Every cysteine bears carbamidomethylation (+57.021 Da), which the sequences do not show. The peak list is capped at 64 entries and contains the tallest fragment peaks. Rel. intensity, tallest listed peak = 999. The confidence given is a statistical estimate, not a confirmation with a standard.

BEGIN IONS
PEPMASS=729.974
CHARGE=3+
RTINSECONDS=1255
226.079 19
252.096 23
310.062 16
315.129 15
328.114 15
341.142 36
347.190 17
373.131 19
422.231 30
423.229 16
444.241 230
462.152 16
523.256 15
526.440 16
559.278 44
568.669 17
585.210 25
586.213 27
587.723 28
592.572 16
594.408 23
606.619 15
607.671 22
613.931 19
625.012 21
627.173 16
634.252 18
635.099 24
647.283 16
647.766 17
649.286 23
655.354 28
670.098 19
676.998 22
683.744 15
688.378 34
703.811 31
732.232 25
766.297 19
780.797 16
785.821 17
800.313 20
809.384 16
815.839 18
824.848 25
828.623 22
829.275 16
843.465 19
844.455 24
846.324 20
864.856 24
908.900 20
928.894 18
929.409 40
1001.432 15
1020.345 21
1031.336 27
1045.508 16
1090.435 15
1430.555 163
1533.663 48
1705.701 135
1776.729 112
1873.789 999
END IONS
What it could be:
1. EGGAPAGDEDEDSDGVKDPAEK	99%
PTMs: none | Calculated monoisotopic mass: 2186.9087 Da | Bond coverage: 11 of 21 | Protein: Protein disulfide-isomerase (A0A8C2GQE1) | Neutral mass: 2186.900 Da
Ion assignments: y3 at 347.190, y4 at 444.241, y5 at 559.278, y8 at 843.465, y8++ at 422.231, y10 at 1045.508, y10++ at 523.256, y14 at 1533.663, y15++ at 824.848, y16 at 1705.701, y17 at 1776.729, y18 at 1873.789, y20++ at 1001.432, b4 at 315.129, y15-H2O++ at 815.839, y18-NH3++ at 928.894, b3-H2O at 226.079, b9-H2O at 766.297, PAGD internal at 341.142, AGDE internal at 373.131, PAGDED internal at 585.210

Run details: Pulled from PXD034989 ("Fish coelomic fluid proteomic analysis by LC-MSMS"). Proteolysis: trypsin. Acquired on timsTOF Pro.